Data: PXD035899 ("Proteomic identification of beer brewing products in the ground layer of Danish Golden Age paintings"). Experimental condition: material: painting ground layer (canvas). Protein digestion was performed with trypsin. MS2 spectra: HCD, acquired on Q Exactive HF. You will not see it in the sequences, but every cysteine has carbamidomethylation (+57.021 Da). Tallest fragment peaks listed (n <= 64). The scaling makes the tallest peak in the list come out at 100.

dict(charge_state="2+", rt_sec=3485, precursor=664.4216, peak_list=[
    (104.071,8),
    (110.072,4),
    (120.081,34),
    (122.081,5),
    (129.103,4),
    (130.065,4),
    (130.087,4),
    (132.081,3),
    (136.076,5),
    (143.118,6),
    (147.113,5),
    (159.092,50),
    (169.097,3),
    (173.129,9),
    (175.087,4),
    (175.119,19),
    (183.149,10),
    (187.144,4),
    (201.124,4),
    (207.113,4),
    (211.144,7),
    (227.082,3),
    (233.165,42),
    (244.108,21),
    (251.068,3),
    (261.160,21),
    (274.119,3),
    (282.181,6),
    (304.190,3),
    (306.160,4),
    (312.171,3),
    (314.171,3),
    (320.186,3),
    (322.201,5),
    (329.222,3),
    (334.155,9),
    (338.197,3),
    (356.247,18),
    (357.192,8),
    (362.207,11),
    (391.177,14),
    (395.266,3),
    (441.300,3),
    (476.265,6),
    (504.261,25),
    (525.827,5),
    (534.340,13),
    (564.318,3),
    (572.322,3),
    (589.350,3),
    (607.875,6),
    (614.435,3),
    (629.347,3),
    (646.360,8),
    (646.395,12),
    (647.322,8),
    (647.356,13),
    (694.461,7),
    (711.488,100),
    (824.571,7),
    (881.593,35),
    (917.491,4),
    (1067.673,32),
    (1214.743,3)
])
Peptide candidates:
* IFWGIPALLK(+14.02)R, 0.85
Mods: methylation on K10 | Monoisotopic mass: 1326.8176 Da | Mass error: +8.3 ppm | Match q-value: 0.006 | Neutral mass: 1326.829 Da | Residues the ladder does not order: A7-K10
Peak annotations: immonium F at 120.081 | immonium W at 159.092 | internal-PA at 169.097 | y1 at 175.119 | internal-IP-CO at 183.149 | internal-IP at 211.144 | a2 at 233.165 | internal-WG at 244.108 | b2 at 261.160 | internal-IPA at 282.181 | internal-FW-CO at 306.160 | internal-FW at 334.155 | y6^2 at 356.247 | internal-WGI at 357.192 | internal-FWG at 391.177 | internal-IPAL at 395.266 | y8^2 at 441.300 | a4 at 476.265 | b4 at 504.261 | y9-NH3^2 at 525.827 | y9^2 at 534.340 | y10^2 at 607.875 | y5 at 614.435 | y6-NH3 at 694.461 | y6 at 711.488 | y7 at 824.571 | y8 at 881.593 | y9 at 1067.673 | y10 at 1214.743